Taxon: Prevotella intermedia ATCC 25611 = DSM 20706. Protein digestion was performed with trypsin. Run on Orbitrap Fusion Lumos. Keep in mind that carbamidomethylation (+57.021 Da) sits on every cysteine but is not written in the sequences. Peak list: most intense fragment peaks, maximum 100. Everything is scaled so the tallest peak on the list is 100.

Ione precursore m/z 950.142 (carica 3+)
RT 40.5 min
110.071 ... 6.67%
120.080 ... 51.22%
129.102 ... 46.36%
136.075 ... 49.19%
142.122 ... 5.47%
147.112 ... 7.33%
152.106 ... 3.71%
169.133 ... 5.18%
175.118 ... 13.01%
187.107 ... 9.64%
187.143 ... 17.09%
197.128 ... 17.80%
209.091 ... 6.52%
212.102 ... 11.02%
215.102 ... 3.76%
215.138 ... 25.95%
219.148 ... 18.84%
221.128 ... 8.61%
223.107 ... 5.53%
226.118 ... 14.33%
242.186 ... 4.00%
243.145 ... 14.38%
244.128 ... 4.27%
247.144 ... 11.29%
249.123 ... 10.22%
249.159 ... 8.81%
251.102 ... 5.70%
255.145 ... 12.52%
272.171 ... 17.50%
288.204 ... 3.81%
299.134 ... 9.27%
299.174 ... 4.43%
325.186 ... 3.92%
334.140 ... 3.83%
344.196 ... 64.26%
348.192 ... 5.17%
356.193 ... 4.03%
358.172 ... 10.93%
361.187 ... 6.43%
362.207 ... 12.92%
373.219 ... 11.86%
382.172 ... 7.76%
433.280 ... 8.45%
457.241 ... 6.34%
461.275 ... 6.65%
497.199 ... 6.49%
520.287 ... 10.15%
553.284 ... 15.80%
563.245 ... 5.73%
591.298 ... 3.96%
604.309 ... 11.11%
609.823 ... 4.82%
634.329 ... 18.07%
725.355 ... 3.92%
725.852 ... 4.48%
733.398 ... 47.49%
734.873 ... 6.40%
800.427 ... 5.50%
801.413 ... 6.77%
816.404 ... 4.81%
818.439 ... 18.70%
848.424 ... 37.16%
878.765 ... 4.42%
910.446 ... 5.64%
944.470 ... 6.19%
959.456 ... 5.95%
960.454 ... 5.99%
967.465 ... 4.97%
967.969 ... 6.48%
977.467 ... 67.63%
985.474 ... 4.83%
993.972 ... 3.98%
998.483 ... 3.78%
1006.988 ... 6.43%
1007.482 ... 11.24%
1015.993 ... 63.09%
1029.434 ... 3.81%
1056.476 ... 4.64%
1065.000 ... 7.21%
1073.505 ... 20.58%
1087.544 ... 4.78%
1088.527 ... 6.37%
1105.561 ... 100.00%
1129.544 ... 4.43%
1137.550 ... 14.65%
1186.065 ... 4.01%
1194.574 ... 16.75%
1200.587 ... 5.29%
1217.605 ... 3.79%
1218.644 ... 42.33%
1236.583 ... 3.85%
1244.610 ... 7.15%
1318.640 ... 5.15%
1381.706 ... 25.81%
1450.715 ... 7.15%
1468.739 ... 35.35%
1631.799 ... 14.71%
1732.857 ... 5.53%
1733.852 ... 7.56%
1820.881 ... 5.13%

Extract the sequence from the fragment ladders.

The precursor at m/z 950.142 with charge 3+ has a neutral mass of 2847.404 Da.

The y ions, taken from the C-terminus, build up from water plus a proton (19.018):
y1 175.118: +156.100 = R
y2 272.171: +97.053 = P
y3 373.219: +101.048 = T
y4 520.287: +147.068 = F
y5 634.329: +114.042 = N
y6 733.398: +99.069 = V
y7 848.424: +115.026 = D
y8 977.467: +129.043 = E
y9 1105.561: +128.094 = K
y10 1218.644: +113.083 = L/I
y11 1381.706: +163.062 = Y
y12 1468.739: +87.033 = S
y13 1631.799: +163.060 = Y
y14 1732.857: +101.058 = T
From the final y ion to the full peptide (MH+): 1115.55 = unidentified residues

b series, read from the N-terminus, beginning at a proton (1.007):
b2 215.138: +214.131 = a gap that may be L/I + T (this step gives no order)
b3 362.207: +147.069 = F
b4 461.275: +99.068 = V
b? 818.439: +357.164 = unidentified residues
b? 1217.605: +399.166 = unidentified residues

Across the two ladders, b 818.439 to the complement of y 1732.857: 298.12 = unidentified residues

Reading, N- to C-terminus: [gap 214.131]FV[gap 357.164][gap 298.12]TYSYLKEDVNFTPR (unresolved stretches are given as masses). Leu and Ile weigh the same, so both are written L.

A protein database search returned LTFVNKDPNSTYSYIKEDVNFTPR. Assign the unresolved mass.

LT accounts for the 214.131 gap (calc. 214.132).
NKD accounts for the 357.164 gap (calc. 357.165).
PNS accounts for the 298.12 gap (calc. 298.128).
Peptide mass: 2847.408 Da (calculated).

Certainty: very strong, 99%
What each peak is: 120.080 -> immonium F, 136.075 -> immonium Y, 175.118 -> y1, 187.107 -> internal-DV-CO, 187.143 -> a2, 197.128 -> b2-H2O, 212.102 -> internal-PN, 215.102 -> internal-DV, 215.138 -> b2, 219.148 -> internal-FV-CO, 221.128 -> internal-TF-CO, 223.107 -> internal-YS-CO, 242.186 -> internal-IK, 243.145 -> internal-NK, 244.128 -> internal-KD, 247.144 -> internal-FV, 249.123 -> internal-TF, 251.102 -> internal-YS, 255.145 -> y2-NH3, 272.171 -> y2, 299.134 -> internal-PNS, 344.196 -> b3-H2O, 348.192 -> internal-TFV, 356.193 -> y3-NH3, 358.172 -> internal-NKD, 361.187 -> internal-FVN, 362.207 -> b3, 373.219 -> y3, 433.280 -> a4, 457.241 -> internal-VNKD, 461.275 -> b4, 520.287 -> y4, 553.284 -> y9^2, 563.245 -> internal-PNSTY, 609.823 -> y10^2, 634.329 -> y5, 725.355 -> b13-H2O^2, 725.852 -> b13-H2O^2 13C, 733.398 -> y6, 734.873 -> y12^2, 800.427 -> b7-H2O, 801.413 -> b7-NH3, 816.404 -> y13^2, 818.439 -> b7, 848.424 -> y7, 878.765 -> y22^3, 910.446 -> y15^2, 944.470 -> p-NH3^3, 959.456 -> y8-H2O, 960.454 -> y8-H2O 13C, 967.465 -> y16^2, 967.969 -> y16^2 13C, 977.467 -> y8, 1006.988 -> y17-H2O^2, 1007.482 -> y17-NH3^2, 1015.993 -> y17^2, 1065.000 -> y18-NH3^2, 1073.505 -> y18^2, 1087.544 -> y9-H2O, 1088.527 -> y9-NH3, 1105.561 -> y9, 1137.550 -> y19^2, 1186.065 -> y20-NH3^2, 1194.574 -> y20^2, 1200.587 -> b11-NH3, 1217.605 -> b11, 1218.644 -> y10, 1381.706 -> y11, 1468.739 -> y12, 1631.799 -> y13, 1732.857 -> y14, 1733.852 -> y14 13C